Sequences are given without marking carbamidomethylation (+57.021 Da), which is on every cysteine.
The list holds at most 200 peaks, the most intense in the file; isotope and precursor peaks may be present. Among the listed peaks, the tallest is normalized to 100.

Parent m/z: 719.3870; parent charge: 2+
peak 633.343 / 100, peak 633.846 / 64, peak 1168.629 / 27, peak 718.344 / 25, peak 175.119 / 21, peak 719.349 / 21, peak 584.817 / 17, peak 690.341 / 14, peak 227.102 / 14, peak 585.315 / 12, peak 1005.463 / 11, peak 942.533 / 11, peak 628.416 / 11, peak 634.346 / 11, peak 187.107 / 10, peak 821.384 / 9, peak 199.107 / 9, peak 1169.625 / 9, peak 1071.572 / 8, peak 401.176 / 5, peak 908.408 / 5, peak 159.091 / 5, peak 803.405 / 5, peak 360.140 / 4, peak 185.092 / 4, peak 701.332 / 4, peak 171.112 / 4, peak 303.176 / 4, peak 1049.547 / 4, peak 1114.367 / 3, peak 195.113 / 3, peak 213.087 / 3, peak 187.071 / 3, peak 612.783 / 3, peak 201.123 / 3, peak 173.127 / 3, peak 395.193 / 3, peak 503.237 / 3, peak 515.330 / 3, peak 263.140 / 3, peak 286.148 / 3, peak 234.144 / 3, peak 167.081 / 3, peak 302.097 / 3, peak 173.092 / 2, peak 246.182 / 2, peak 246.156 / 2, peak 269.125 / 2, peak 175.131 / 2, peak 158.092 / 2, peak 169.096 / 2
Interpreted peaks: 175.12 -> y1+ +R | 303.18 -> y2+ +Q | 515.33 -> y4+ +VI | 628.42 -> y5+ +L | 942.53 -> y8+ +AQD | 1071.57 -> y9+ +E | 1168.63 -> y10+ +P | 584.82 -> y10++ | 633.34 -> y11++ +P | 173.09 -> b2+ +TA | 158.09 -> y1-NH3+ | 286.15 -> y2-NH3+ | 169.10 -> int(AP) | 195.11 -> int(PP) | 199.11 -> int(PE-CO) | 227.10 -> int(PE) | 395.19 -> int(APPE) | 585.32 -> y10++ isotope | 633.85 -> y11++ isotope | 634.35 -> y11++ 2nd isotope | 1169.63 -> y10+ isotope
Hits: {"TAPPEAQDLVIQR": 0.99}
Modifications: none
Monoisotopic mass: 1436.7623 Da
Explained intensity: 66%
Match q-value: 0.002
Protein: Multicopper oxidase (SPO0692, Q5LVK8)
Protein positions: 26-38
Measured neutral mass: 1436.759 Da
Order taken from the database: T1-A2, A6-D8, V10-I11

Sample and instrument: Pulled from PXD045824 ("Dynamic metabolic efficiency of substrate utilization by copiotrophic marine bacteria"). Organisms in this study: Alteromonas macleodii and Ruegeria pomeroyi DSS-3. The sample: strain: DSS-3; material: cells; medium: acetate. Proteins were proteolysed with trypsin. Mass spectrometer: Orbitrap Fusion.